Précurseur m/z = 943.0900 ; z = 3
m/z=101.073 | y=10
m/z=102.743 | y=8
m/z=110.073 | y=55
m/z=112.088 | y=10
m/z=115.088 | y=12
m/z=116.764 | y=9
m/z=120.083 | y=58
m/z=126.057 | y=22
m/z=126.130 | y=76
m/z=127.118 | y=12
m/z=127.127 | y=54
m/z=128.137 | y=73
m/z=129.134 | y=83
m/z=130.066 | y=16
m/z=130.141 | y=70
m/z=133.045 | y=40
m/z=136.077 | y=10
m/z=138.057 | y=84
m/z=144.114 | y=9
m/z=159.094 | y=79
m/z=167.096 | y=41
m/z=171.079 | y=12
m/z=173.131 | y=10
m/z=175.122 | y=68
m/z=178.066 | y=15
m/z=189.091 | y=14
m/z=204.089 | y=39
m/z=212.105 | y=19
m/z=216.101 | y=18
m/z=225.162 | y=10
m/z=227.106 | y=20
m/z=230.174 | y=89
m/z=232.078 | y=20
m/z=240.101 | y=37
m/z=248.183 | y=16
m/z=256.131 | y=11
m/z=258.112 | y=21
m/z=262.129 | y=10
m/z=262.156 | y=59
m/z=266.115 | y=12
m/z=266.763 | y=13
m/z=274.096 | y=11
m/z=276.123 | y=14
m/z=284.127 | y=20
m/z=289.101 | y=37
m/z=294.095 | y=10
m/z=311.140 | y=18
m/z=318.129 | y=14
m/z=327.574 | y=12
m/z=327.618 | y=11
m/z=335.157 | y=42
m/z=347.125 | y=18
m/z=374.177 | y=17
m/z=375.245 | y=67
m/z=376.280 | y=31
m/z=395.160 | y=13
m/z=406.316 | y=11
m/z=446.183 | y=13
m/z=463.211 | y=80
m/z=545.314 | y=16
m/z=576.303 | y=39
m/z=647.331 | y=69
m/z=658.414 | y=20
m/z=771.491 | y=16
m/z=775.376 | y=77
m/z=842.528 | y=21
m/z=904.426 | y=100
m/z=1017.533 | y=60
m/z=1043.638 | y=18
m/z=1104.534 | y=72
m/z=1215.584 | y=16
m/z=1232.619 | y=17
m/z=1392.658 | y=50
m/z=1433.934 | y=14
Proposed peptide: TSSLAC(+57.02)AQGPEFWC(+57.02)QSLEQALQC(+57.02)R
How sure: almost certain, 99%
Mods: carbamidomethylation on C6, carbamidomethylation on C14 and carbamidomethylation on C23
Monoisotopic mass: 2826.2524 Da
From protein: Pulmonary surfactant-associated protein B (SFTPB, P07988)
Residues: 27-50
Taxon: Homo sapiens
Neutral mass: 2826.248 Da
Fragment assignments: y(7) = 904.426, y(3) = 463.211, imm(W) = 159.094, y(6) = 775.376, y(9) = 1104.534, y(5) = 647.331, y(1) = 175.122, y(8) = 1017.533, imm(F) = 120.083, y(11) = 1392.658, y(2) = 335.157, imm(C(cam)) = 133.045, y(4) = 576.303, b(3)-H2O = 258.112, int GPE = 284.127, int PEF = 374.177, y(10) = 1232.619, y(10)-NH3 = 1215.584, b(3) = 276.123, y(2)-NH3 = 318.129, b(2) = 189.091, y(3)-NH3 = 446.183, b(2)-H2O = 171.079, int GPE-H2O = 266.115, imm(R-NH3) = 112.088, imm(Q) = 101.073

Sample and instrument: Sample: Homo sapiens. Sample details: material: induced sputum supernatant. The spectra were recorded with HCD fragmentation.